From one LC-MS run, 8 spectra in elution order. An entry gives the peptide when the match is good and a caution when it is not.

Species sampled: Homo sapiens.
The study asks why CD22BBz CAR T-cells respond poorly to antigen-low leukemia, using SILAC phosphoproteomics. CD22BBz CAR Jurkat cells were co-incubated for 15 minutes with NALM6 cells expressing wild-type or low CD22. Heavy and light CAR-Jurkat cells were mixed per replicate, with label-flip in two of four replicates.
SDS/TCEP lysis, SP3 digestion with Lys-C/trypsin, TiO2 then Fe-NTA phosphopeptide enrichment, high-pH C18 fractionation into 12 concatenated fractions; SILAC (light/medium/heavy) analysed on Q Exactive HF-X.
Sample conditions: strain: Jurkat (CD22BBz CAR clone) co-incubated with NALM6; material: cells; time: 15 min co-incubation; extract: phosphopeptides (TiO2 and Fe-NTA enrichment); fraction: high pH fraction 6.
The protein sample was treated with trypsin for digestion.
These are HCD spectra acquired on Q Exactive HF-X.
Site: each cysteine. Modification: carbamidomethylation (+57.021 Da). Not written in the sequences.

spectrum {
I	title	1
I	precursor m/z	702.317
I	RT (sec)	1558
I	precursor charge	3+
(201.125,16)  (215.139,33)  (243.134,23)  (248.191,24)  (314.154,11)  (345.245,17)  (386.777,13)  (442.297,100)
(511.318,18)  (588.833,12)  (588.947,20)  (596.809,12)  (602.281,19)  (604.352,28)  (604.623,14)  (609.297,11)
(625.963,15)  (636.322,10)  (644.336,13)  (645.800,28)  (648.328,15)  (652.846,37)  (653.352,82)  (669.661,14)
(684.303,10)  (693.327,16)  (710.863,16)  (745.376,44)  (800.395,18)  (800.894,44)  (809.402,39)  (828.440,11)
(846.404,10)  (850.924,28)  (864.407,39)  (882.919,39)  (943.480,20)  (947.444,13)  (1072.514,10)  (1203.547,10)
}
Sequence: LEM[Oxidation]QS[Phospho]DEECDR[Label:13C(6)]K[Label:2H(4)]PLSR[Label:13C(6)], 99%
Stretches of unproven order: L1-E2, M3-S5, E8-D10, R11-R16
Peaks accounted for: [(215.139, "a2"), (243.134, "b2"), (386.777, "y6^2"), (588.833, "y9^2"), (644.336, "y10-H2O^2"), (653.352, "y10^2"), (669.661, "precursor-H3PO4^3"), (710.863, "y11^2"), (745.376, "y12-H3PO4^2"), (809.402, "y13-H3PO4^2"), (882.919, "y14-H3PO4^2"), (947.444, "y15-H3PO4^2")]

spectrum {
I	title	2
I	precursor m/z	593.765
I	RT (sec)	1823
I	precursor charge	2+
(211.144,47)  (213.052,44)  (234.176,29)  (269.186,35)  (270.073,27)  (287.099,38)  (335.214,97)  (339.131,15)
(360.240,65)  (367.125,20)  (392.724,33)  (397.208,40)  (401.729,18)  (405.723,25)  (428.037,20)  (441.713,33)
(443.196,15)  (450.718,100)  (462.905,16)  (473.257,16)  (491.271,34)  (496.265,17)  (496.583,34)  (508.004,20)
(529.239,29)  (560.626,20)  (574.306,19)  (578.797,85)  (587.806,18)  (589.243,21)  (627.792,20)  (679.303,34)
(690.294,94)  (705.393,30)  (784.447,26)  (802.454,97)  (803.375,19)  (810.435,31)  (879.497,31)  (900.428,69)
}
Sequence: GNDPLTSS[Phospho]PGR[Label:13C(6)], 75%; else GNDPLTS[Phospho]SPGR[Label:13C(6)], 25%
Too few site-determining ions to place the modification firmly.
Peaks accounted for (first sequence): [(211.144, "internal PL"), (270.073, "b3-NH3"), (287.099, "b3"), (335.214, "y3"), (367.125, "b4-NH3"), (401.729, "y8-H3PO4^2"), (441.713, "y8-H2O^2"), (450.718, "y8^2"), (491.271, "y5-H3PO4"), (589.243, "y5"), (690.294, "y6"), (705.393, "y7-H3PO4"), (802.454, "y8-H3PO4"), (803.375, "y7"), (900.428, "y8")]

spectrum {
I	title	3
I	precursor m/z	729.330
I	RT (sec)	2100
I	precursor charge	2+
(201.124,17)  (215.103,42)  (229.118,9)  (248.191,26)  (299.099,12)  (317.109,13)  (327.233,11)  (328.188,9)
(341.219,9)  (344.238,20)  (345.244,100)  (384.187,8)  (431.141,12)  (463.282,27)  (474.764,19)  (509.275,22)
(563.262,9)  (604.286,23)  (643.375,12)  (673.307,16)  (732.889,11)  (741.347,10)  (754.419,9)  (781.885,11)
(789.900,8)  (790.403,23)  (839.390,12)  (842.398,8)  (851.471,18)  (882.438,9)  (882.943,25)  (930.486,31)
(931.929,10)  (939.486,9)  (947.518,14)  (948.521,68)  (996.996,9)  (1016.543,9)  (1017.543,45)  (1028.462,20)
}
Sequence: GGDSIGETPT[Phospho]PGASK[Label:2H(4)], 75%; else GGDSIGET[Phospho]PTPGASK[Label:2H(4)], 15%
Too few site-determining ions to place the modification firmly.
Peaks accounted for (first sequence): [(299.099, "b4-H2O"), (317.109, "b4"), (463.282, "y5"), (643.375, "y7-H3PO4"), (741.347, "y7"), (842.398, "y8"), (930.486, "y10-H3PO4"), (1028.462, "y10")]

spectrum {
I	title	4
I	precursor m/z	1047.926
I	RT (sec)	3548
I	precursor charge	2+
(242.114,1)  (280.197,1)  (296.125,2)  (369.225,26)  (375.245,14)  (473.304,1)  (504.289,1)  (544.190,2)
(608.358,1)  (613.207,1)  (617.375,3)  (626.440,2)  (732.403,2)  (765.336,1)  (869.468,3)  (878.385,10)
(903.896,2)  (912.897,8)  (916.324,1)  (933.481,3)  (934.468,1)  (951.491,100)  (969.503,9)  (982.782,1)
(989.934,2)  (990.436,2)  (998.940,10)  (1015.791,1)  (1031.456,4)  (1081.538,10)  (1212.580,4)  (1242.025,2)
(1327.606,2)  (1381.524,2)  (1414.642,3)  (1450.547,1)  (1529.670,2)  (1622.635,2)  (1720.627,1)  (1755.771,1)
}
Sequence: TAS[Phospho]PEDSDMPDHDLEPPR[Label:13C(6)], 98%
Stretches of unproven order: T1-S3, P4-E5, P10-D11, P16-R18
Peaks accounted for: [(242.114, "b3-H3PO4"), (375.245, "y3"), (504.289, "y4"), (544.190, "internal PEDSD"), (617.375, "y5"), (732.403, "y6"), (765.336, "y13^2"), (869.468, "y7"), (878.385, "y15^2"), (912.897, "y16-H3PO4^2"), (916.324, "b9-H3PO4"), (998.940, "precursor-H3PO4^2"), (1081.538, "y9"), (1212.580, "y10"), (1327.606, "y11"), (1414.642, "y12"), (1529.670, "y13"), (1622.635, "b15-H3PO4"), (1720.627, "b15"), (1755.771, "y15")]

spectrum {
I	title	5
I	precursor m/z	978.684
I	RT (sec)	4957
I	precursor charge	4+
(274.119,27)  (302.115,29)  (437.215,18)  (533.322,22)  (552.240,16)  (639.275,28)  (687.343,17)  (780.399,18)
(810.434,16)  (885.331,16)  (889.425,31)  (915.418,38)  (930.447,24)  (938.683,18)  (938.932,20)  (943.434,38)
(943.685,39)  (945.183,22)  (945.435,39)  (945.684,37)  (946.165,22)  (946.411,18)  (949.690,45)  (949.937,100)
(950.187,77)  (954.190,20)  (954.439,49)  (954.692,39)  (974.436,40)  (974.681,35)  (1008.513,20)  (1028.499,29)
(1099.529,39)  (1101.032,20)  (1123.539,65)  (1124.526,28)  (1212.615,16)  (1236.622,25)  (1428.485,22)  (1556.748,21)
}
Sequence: ELNS[Phospho]NHDGADETSEK[Label:2H(4)]EQQEAIEHIDEVQNEIDR[Label:13C(6)], 40%; else ELNSNHDGADETS[Phospho]EK[Label:2H(4)]EQQEAIEHIDEVQNEIDR[Label:13C(6)], 10%; else ELNSNHDGADET[Phospho]SEK[Label:2H(4)]EQQEAIEHIDEVQNEIDR[Label:13C(6)], 5%
Too few site-determining ions to place the modification firmly.
Peaks accounted for (first sequence): [(687.343, "y11^2"), (780.399, "y6"), (954.190, "precursor-H3PO4^4"), (954.439, "precursor-H3PO4^4 M+1"), (954.692, "precursor-H3PO4^4 M+2"), (974.436, "precursor-NH3^4"), (974.681, "precursor-NH3^4 M+1"), (1008.513, "y8"), (1101.032, "y18^2"), (1123.539, "y9"), (1236.622, "y10")]

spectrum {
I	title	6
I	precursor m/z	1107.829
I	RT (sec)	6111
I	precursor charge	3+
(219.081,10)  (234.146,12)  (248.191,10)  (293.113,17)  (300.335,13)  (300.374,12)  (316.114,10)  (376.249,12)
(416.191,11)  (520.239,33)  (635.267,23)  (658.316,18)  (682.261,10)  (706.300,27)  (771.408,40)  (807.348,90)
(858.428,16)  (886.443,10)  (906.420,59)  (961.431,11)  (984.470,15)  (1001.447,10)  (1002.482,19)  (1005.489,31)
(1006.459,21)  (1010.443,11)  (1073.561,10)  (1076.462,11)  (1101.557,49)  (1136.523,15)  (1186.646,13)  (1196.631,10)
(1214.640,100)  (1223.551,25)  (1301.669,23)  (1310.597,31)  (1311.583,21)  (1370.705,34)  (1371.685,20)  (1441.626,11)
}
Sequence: RGSDELLSGSVLSS[Phospho]PNSNMSSMVVTAN[Deamidated]GNDSK, 90%
Stretches of unproven order: R1-D4, E5-L6, G9-S10, S14-N18, G28-D30, S31-K32
Peaks accounted for: [(219.081, "internal MS"), (234.146, "y2"), (416.191, "b4"), (520.239, "y5"), (635.267, "y6"), (658.316, "b6"), (706.300, "y7"), (771.408, "b7"), (807.348, "y8"), (858.428, "b8"), (906.420, "y9"), (984.470, "b10-H2O"), (1002.482, "b10"), (1005.489, "y10"), (1006.459, "b19^2"), (1073.561, "a11"), (1101.557, "b11"), (1136.523, "y11"), (1186.646, "a12"), (1196.631, "b12-H2O"), (1214.640, "b12"), (1223.551, "y12"), (1301.669, "b13"), (1310.597, "y13"), (1370.705, "b14-H3PO4"), (1441.626, "y14")]

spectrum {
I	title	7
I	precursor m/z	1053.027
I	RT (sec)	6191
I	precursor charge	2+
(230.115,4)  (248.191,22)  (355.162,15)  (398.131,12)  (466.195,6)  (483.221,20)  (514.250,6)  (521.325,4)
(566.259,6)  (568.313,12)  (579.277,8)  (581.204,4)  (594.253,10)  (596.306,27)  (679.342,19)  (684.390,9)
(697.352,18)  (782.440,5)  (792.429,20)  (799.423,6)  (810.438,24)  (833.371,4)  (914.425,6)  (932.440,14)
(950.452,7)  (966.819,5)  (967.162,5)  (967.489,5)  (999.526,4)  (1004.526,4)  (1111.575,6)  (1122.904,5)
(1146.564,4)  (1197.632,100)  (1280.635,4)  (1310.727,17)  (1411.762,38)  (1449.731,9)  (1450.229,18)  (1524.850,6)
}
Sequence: LS[Phospho]GDQITLPTTVDYSSVPK[Label:2H(4)], 99%
Stretches of unproven order: L1-Q5, P9-T10, T11-V12, S15-V17, P18-K19
Peaks accounted for: [(248.191, "y2"), (355.162, "b4-H3PO4"), (483.221, "b5-H3PO4"), (514.250, "internal PTTVD"), (521.325, "y5"), (581.204, "b5"), (596.306, "b6-H3PO4"), (684.390, "y6"), (697.352, "b7-H3PO4"), (799.423, "y7"), (810.438, "b8-H3PO4"), (999.526, "y9"), (1197.632, "y11"), (1310.727, "y12"), (1411.762, "y13"), (1524.850, "y14")]

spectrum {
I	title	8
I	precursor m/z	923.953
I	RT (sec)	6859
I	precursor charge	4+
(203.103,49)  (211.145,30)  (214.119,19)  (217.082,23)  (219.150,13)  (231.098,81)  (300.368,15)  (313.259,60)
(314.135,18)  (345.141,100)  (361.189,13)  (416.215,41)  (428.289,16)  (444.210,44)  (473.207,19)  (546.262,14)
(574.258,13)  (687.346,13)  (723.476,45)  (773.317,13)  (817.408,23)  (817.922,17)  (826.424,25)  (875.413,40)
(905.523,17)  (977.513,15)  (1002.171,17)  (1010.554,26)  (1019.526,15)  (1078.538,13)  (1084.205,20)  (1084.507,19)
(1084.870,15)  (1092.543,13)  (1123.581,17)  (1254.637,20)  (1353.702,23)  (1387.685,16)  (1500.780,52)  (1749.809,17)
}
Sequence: TENVFVDEPLIHATTYIPLM[Oxidation]DNADSS[Phospho]PVVDK[Label:2H(4)]R[Label:13C(6)], 70%; else TENVFVDEPLIHATTYIPLM[Oxidation]DNADS[Phospho]SPVVDK[Label:2H(4)]R[Label:13C(6)], 15%
Too few site-determining ions to place the modification firmly.
Peaks accounted for (first sequence): [(203.103, "a2"), (211.145, "internal PL"), (214.119, "internal NV"), (231.098, "b2"), (313.259, "y2"), (345.141, "b3"), (361.189, "internal NVF"), (416.215, "a4"), (428.289, "y3"), (444.210, "b4"), (473.207, "internal PLM[Oxidation]D"), (574.258, "b5-NH3"), (723.476, "y6"), (826.424, "y15-H3PO4^2"), (875.413, "y15^2"), (977.513, "y8"), (1092.543, "y9"), (1749.809, "y15")]